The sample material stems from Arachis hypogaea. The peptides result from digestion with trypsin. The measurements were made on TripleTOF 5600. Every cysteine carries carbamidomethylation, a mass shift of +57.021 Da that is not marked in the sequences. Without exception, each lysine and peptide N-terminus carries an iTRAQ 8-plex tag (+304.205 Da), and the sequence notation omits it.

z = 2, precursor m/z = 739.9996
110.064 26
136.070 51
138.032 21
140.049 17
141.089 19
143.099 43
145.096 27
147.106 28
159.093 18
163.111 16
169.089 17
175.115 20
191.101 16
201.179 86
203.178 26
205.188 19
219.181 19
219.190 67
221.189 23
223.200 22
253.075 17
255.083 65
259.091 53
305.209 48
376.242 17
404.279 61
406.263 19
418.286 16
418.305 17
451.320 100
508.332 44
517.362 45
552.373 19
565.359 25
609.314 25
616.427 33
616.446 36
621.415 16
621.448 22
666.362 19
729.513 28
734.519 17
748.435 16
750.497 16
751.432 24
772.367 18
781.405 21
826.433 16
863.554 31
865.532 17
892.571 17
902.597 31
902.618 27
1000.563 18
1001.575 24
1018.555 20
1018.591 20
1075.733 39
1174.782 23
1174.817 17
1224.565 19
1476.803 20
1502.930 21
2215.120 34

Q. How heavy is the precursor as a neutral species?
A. The expression (m/z − 1.00728) × 2 evaluates to 1477.985 Da.

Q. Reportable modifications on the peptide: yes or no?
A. The answer is no.

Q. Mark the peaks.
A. y1 451.320, y5 863.554, b1 404.279, b2 517.362, b3 616.427, b4 729.513, tag ion 305.209

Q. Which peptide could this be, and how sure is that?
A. VLVLVAEK 0.95